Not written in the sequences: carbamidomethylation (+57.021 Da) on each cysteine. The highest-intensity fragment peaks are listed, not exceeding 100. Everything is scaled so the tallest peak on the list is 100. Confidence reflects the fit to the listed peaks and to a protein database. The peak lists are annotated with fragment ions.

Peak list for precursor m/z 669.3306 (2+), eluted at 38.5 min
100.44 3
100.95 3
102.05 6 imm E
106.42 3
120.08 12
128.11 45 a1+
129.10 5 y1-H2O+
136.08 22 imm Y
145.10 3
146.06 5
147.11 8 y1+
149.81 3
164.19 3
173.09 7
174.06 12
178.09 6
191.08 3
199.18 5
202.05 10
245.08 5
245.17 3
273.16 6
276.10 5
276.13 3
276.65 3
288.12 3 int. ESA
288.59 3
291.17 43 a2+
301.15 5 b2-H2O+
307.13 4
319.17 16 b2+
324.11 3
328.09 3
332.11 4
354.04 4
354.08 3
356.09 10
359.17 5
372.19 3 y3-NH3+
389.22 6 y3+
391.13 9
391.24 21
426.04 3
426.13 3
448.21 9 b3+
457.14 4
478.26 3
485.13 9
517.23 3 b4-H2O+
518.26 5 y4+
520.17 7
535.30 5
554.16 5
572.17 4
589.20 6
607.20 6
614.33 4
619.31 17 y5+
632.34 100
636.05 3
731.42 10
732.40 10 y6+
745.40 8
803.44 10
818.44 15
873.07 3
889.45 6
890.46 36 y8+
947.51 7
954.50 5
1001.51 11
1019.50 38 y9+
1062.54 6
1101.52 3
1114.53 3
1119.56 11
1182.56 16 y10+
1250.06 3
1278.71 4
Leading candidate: (ac)-LYESALTENQK, probability 99%
Modifications: acetylation on the N-terminus
Calculated mass: 1336.6511 Da
Precursor mass error: -3.3 ppm
Bond coverage: 8 of 10
Protein match: Protein phosphatase 1 regulatory subunit 12B (PPP1R12B, O60237)
Protein positions: 885-895
Protein's organism: Homo sapiens

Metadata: This sample is of Homo sapiens origin. Digest: trypsin. These are HCD spectra.